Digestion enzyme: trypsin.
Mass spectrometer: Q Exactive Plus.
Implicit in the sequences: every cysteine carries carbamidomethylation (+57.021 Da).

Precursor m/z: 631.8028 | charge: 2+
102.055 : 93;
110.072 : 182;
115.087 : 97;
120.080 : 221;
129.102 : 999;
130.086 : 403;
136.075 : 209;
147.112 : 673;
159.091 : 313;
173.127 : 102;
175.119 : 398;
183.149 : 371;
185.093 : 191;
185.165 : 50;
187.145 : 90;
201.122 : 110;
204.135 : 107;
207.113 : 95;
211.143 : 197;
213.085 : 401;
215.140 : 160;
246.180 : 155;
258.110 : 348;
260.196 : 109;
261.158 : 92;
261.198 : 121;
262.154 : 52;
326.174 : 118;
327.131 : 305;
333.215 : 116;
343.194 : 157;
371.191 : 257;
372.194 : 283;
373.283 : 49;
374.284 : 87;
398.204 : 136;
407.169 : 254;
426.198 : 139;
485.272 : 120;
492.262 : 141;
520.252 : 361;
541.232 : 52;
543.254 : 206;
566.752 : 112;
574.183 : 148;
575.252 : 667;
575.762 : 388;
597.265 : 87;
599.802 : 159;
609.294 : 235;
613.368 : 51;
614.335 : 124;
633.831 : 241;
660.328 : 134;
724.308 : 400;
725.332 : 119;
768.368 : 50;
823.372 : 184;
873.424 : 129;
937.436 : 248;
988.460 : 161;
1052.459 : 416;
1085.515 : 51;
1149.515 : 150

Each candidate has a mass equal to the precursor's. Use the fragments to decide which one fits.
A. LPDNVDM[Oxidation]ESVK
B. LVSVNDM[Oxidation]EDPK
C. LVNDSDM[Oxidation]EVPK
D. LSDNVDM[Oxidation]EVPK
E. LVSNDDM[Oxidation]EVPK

A. How many b and y ions match? 12 for A, 3 for B, 3 for C, 4 for D and 3 for E.

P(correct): 99%
Assignments: {"147.112": "y1", "246.180": "y2", "333.215": "y3", "609.294": "y5", "724.308": "y6", "823.372": "y7", "937.436": "y8", "1052.459": "y9", "1149.515": "y10", "575.252": "y10++", "211.143": "b2", "326.174": "b3", "129.102": "y1-H2O", "130.086": "y1-NH3", "988.460": "y9-CH4SO", "1085.515": "y10-CH4SO", "566.752": "y10-NH3++", "183.149": "a2", "599.802": "precursor-CH4SO++", "327.131": "internal PDN", "426.198": "internal PDNV", "102.055": "imm E"}